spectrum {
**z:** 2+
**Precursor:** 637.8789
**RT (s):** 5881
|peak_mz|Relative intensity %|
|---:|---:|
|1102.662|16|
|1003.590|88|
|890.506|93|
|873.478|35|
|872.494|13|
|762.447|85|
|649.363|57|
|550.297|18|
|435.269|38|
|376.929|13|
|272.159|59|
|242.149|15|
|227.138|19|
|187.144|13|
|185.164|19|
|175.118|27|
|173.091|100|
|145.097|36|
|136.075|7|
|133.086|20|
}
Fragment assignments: 175.118 is y1, 435.269 is y3, 550.297 is y4, 649.363 is y5, 762.447 is y6, 890.506 is y7, 1003.590 is y8, 1102.662 is y9, 173.091 is b2, 272.159 is b3, 872.494 is y7-H2O, 873.478 is y7-NH3, 145.097 is a2, 242.149 is internal LQ
Peptide call: TAVLQIVDLFR, 0.99
Modifications: none
Formula: C59H99N15O16
Calculated mass: 1273.7394 Da
Precursor mass error: +3.0 ppm
Intensity explained: 88%
Backbone bonds with an ion: 8 of 10
Order taken from the database: T1-A2, L9-F10

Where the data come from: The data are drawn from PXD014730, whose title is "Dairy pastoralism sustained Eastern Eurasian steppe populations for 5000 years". The sample: organism: Homo sapiens (ancient); material: dental calculus; extract: demineralized, SP3 protein extraction. The proteins underwent trypsin digestion. Source instrument: Q Exactive.